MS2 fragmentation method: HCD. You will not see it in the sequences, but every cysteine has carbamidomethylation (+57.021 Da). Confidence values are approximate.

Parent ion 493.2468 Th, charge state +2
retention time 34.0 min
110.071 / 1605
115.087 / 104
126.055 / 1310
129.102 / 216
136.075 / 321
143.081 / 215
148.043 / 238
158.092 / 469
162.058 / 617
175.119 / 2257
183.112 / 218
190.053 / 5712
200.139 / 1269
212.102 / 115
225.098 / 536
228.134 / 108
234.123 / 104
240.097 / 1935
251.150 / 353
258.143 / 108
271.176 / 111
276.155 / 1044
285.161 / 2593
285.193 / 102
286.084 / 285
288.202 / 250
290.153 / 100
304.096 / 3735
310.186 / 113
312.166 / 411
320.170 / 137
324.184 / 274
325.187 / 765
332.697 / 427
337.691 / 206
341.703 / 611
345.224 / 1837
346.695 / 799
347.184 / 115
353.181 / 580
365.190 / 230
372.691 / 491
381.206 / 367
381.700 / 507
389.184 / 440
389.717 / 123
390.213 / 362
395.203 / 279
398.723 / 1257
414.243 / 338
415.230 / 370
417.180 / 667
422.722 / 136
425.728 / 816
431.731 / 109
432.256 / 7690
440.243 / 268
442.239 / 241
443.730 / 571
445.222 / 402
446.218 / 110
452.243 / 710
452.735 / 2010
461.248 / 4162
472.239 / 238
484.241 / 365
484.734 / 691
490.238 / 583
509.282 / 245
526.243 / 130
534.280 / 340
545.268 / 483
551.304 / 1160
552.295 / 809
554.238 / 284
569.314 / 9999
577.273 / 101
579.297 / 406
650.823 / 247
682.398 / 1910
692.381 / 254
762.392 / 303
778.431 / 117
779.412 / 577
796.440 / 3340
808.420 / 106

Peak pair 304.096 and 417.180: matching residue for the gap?
The interval measures 113.084 and matches leucine or isoleucine (L/I), residue mass 113.084.

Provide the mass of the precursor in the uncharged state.
Taking the proton mass 1.00728 off the m/z and then multiplying by 2 gives 984.479 Da.

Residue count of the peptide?
Residues: 8.

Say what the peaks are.
m/z 175.119: y1
m/z 288.202: y2
m/z 345.224: y3
m/z 432.256: y4
m/z 569.314: y5
m/z 285.161: y5^2
m/z 682.398: y6
m/z 341.703: y6^2
m/z 796.440: y7
m/z 398.723: y7^2
m/z 190.053: b1
m/z 304.096: b2
m/z 417.180: b3
m/z 554.238: b4
m/z 158.092: y1-17
m/z 271.176: y2-17
m/z 414.243: y4-18
m/z 415.230: y4-17
m/z 551.304: y5-18
m/z 276.155: y5-18^2
m/z 332.697: y6-18^2
m/z 778.431: y7-18
m/z 779.412: y7-17
m/z 389.717: y7-18^2
m/z 390.213: y7-17^2
m/z 240.097: b2-64
m/z 286.084: b2-18
m/z 353.181: b3-64
m/z 490.238: b4-64
m/z 577.273: b5-64
m/z 162.058: a1
m/z 389.184: a3
m/z 526.243: a4
m/z 461.248: parent-64^2
m/z 484.241: parent-18^2
m/z 484.734: parent-17^2
m/z 200.139: internal-NL-28
m/z 225.098: internal-HS
m/z 228.134: internal-NL
m/z 251.150: internal-LH
m/z 258.143: internal-SGL
m/z 365.190: internal-NLH
m/z 395.203: internal-LHSG
m/z 110.071: H immonium

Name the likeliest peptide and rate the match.
(ac)-M(ox)NLHSGLR
Confidence: 99%

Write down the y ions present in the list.
y1, y2, y3, y4, y5, y6 and y7.

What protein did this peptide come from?
Nuclear protein AMMECR1 (AMMECR1, Q9Y4X0), residues 182 to 189; it is shared, with other genes numbering 1.